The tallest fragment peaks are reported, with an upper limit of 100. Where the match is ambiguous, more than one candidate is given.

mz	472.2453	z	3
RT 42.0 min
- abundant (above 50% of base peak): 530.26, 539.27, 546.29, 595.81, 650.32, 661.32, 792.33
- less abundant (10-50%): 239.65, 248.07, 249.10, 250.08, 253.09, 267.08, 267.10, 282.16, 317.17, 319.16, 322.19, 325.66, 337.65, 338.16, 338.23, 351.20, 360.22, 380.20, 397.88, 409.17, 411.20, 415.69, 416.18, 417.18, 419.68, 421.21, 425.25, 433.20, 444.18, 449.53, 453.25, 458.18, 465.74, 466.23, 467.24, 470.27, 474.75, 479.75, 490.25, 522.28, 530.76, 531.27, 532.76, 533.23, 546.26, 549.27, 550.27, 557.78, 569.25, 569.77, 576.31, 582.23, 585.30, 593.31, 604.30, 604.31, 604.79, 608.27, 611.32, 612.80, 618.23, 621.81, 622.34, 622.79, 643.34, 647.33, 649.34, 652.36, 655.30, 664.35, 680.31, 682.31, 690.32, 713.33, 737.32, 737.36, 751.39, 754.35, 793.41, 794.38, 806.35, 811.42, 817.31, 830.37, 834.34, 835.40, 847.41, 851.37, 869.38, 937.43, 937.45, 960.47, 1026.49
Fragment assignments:
  239.65 y(3)++
  593.31 y(4)+
  664.35 y(5)+
  811.42 y(6)+
  474.75 y(7)++
  539.27 y(8)++
  595.81 y(9)++
  652.36 y(10)++
  604.31 b(5)+
  751.39 b(6)+
  937.43 b(8)+
  647.33 y(5)-NH3+
  793.41 y(6)-H2O+
  794.38 y(6)-NH3+
  465.74 y(7)-H2O++
  466.23 y(7)-NH3++
  530.26 y(8)-H2O++
  530.76 y(8)-NH3++
  643.34 y(10)-H2O++
  576.31 a(5)+
Sequences that fit:
- [Glu->pyro-Glu]-EIIEHFADFRR (0.80)
Observed mass: 1413.714 Da

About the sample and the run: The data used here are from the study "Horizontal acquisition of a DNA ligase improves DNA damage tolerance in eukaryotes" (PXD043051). organism=Adineta vaga. Sample conditions: material: whole animal soluble protein extract. Proteolysis: trypsin. The experiment used timsTOF Pro as its mass spectrometer.